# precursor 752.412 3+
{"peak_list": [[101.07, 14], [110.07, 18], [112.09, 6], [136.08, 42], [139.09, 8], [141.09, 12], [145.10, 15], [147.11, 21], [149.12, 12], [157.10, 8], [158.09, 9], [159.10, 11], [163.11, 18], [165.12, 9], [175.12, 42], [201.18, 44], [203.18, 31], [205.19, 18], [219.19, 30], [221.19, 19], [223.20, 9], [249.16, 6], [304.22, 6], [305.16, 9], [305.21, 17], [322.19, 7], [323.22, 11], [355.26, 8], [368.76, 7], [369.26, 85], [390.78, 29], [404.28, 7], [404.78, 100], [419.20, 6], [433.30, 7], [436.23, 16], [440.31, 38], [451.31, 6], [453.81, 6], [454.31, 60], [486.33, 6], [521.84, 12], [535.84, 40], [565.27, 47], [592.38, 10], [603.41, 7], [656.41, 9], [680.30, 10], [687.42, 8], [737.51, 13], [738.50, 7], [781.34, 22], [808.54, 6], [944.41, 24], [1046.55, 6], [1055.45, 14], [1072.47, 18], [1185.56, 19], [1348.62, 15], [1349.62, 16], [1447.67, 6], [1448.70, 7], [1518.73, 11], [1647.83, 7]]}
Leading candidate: [+304.2054]-K[+304.2054]AVYLQYTDENFR [secure]
Mods: an iTRAQ 8-plex tag on the N-terminus and an iTRAQ 8-plex tag on K1; Monoisotopic mass: 2254.2207 Da; Intensity explained: 59%; Neutral mass: 2254.214 Da; Residues the ladder does not order: none
Peak annotations:
101.07: imm Q
112.09: imm R-NH3
136.08: imm Y
158.09: y1-NH3
175.12: y1
305.16: y2-NH3
305.21: whole tag
322.19: y2
369.26: b1++
404.78: b2++
419.20: y3-NH3
436.23: y3
454.31: b3++
535.84: b4++
565.27: y4
592.38: b5++
656.41: b6++
680.30: y5
737.51: b1
781.34: y6
808.54: b2
944.41: y7
1055.45: y8-NH3
1072.47: y8
1185.56: y9
1348.62: y10
1349.62: y10 iso1
1447.67: y11
1518.73: y12

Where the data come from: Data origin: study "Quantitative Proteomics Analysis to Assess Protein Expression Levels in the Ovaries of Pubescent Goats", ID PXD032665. Organism: Capra hircus. Conditions of this sample: strain: Anhui white goat; material: ovary; itraq mix: prepubertal and pubertal ovaries. Protein digestion was performed with trypsin. The instrument used was Q Exactive HF.